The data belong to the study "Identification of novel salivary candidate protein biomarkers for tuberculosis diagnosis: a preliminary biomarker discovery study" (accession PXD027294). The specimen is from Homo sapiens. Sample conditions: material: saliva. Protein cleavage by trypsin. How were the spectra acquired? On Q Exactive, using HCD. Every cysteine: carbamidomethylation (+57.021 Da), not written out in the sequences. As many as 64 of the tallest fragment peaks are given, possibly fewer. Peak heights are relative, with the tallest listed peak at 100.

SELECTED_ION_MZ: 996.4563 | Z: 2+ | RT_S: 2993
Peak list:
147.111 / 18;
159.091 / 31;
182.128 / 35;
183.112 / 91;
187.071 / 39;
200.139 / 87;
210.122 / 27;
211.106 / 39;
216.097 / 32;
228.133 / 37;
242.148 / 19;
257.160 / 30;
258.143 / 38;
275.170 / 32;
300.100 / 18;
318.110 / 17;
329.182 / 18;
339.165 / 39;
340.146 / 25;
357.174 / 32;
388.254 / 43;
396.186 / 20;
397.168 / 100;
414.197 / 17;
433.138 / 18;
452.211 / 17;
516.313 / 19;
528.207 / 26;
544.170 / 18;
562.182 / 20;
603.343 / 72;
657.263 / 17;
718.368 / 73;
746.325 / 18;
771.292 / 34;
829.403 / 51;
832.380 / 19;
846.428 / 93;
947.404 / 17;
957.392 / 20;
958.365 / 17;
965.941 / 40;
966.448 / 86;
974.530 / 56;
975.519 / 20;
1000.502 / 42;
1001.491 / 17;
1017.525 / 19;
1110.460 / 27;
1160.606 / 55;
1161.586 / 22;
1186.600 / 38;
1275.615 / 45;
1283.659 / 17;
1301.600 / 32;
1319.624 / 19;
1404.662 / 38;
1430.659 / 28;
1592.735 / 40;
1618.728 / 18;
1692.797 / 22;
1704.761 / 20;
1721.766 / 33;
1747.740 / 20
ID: no peptide assigned
Measured neutral mass: 1990.898 Da